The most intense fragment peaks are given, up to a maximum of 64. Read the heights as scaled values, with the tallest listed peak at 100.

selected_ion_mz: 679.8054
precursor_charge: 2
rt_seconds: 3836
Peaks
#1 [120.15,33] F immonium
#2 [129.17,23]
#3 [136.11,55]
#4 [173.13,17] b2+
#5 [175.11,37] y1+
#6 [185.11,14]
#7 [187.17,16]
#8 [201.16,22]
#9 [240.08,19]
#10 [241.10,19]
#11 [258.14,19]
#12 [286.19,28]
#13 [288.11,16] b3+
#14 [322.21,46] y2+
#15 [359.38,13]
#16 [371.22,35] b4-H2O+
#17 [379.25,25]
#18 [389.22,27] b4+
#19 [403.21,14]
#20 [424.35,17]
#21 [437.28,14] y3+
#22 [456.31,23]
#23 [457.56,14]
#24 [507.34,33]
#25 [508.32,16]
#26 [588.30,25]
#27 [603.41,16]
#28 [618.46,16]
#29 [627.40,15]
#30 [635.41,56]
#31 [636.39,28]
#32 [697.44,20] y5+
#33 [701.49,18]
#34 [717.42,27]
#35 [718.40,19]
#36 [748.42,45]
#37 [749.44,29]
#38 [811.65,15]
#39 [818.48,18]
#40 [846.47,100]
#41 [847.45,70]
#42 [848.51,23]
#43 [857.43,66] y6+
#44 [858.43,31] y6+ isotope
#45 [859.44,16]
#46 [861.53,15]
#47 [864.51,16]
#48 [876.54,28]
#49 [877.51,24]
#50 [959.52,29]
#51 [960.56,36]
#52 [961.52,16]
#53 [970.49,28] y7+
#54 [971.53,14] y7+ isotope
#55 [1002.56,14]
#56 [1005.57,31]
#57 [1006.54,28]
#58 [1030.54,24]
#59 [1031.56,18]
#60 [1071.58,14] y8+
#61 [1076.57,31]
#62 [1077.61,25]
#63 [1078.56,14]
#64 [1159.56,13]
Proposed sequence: DGDTIC[+57.0215]FIDFR
Match probability: 0.99
Other possibilities: none close
Molecular formula: C59H87N15O20S | Calculated mass: 1357.5973 Da | Precursor mass error: -0.7 ppm | Explained intensity: 24% | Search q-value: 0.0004

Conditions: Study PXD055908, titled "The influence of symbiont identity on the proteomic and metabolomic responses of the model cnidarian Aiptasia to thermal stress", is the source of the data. Material from Exaiptasia diaphana was analysed. Experimental condition: material: host tissue fraction (symbionts removed). Protein digestion was performed with trypsin. Setup: Orbitrap Fusion Lumos, HCD. Fragments were measured at unit resolution, so match them within 0.5 m/z.